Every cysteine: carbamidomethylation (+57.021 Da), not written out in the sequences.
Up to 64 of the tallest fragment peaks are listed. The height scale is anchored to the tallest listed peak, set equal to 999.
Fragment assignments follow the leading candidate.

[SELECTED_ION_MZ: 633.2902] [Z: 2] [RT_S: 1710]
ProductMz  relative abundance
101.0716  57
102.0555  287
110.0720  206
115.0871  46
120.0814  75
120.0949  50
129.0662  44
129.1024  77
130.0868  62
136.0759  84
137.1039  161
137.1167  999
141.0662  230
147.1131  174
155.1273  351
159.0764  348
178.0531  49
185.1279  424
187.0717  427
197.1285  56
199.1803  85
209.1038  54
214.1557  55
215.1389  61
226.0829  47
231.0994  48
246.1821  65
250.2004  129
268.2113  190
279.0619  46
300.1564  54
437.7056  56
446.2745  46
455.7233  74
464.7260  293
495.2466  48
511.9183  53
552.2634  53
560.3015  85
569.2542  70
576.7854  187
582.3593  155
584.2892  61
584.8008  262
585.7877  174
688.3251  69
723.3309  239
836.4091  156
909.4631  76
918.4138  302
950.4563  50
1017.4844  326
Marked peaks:
101.0716 → Imm-Q
102.0555 → Imm-E
129.1024 → y1-H2O
130.0868 → y1-NH3
147.1131 → y1
159.0764 → a2
187.0717 → b2
246.1821 → y2
560.3015 → y5
723.3309 → y6
836.4091 → y7
950.4563 → y8
ID: GEENLM(+31.99)DAQVK [very likely]
Modified residues: dioxidation on M6
Formula: C50H84N14O22S
Matched intensity: 26%
Bond coverage: 7 of 10

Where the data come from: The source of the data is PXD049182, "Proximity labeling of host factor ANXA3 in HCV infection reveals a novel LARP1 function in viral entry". Experimental condition: organism: Homo sapiens; hepatitis C virus; strain: Huh7.5; material: cell lysate streptavidin pull-down; extract: biotinylated proteins, streptavidin enrichment, in-gel trypsin digest. Digestion: trypsin. Mass spectrometer Q Exactive, fragmentation HCD.